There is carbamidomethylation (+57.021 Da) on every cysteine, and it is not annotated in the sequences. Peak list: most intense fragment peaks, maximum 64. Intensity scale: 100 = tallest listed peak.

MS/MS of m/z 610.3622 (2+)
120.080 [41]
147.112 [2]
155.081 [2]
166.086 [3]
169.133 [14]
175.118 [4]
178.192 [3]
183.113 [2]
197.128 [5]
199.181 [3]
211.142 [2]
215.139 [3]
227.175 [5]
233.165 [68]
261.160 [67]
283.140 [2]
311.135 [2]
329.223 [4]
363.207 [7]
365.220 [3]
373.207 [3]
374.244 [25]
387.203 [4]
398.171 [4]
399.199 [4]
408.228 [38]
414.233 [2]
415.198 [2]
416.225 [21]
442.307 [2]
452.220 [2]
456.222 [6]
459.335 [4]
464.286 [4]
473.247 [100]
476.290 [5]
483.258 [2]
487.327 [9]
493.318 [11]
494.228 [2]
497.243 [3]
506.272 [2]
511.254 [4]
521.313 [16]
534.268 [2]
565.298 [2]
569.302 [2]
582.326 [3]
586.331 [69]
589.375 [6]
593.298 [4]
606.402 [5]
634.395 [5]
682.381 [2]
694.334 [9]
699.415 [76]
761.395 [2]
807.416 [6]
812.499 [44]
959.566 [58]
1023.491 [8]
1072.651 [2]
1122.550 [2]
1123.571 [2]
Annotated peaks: 175.118 y1 +R, 416.225 y4 +PSG, 473.247 y5 +G, 586.331 y6 +L, 699.415 y7 +L, 812.499 y8 +I, 959.566 y9 +F, 1072.651 y10 +L, 261.160 b2 +FL, 408.228 b3 +F, 521.313 b4 +I, 634.395 b5 +L, 399.199 y4-NH3, 456.222 y5-NH3, 569.302 y6-NH3, 233.165 a2, 493.318 a4, 606.402 a5, 155.081 int GP, 199.181 int IL-CO, 227.175 int IL, 374.244 int LFI, 487.327 int LFIL, 120.080 imm. F
Best candidate: FLFILLGPSGR
Estimated confidence: near certain, 99%
Lower-ranked matches: none found
Modified residues: none
Matched intensity: 83%
Bond coverage: 8 of 10
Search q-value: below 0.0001
From protein: Electrogenic sodium bicarbonate cotransporter 4 (SLC4A5, Q9BY07)
Position in protein: 343-353
Protein's organism: Homo sapiens
Precursor neutral mass: 1218.710 Da
Residues whose order the peaks leave open: P8-G10

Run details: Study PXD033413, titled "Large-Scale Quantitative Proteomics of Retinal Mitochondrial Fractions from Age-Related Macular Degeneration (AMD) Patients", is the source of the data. The sample is from Homo sapiens. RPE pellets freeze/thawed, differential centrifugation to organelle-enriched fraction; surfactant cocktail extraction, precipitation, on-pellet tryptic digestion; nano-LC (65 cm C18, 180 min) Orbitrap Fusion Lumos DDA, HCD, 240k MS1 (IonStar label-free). Sample details: material: retinal pigment epithelium, organelle-enriched fraction; clinical group: early AMD (Minnesota Grading System stage 2). The proteins underwent trypsin digestion. MS used: Orbitrap Fusion Lumos.